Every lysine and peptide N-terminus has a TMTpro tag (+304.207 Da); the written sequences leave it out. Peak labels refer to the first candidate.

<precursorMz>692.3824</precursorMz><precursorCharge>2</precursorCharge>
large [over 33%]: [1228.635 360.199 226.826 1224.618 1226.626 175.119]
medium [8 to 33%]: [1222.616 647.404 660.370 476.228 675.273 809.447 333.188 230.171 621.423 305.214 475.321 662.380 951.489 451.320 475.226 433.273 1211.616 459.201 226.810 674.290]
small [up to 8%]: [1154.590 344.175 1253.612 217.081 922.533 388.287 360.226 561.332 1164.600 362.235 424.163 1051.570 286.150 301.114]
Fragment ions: 175.119 is y1 | 809.447 is b4 | 333.188 is y3 | 305.214 is cleaved tag | 662.380 is b3 | 951.489 is y8 | 433.273 is b1 | 922.533 is b5 | 561.332 is b2 | 1051.570 is b6
Ranking: {"QQTFIESAR": "very strong"}
Mods: only the fixed ones | Chemical formula: C54[13C]7H99N15[15N]2O19 | Calculated mass: 1382.7479 Da | Precursor mass error: +1.7 ppm | Explained intensity: 18% | Backbone bonds with an ion: 7 of 8 | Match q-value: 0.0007 | Order taken from the database: S7-A8

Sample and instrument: Proteolysis: trypsin. Run on Orbitrap Fusion Lumos.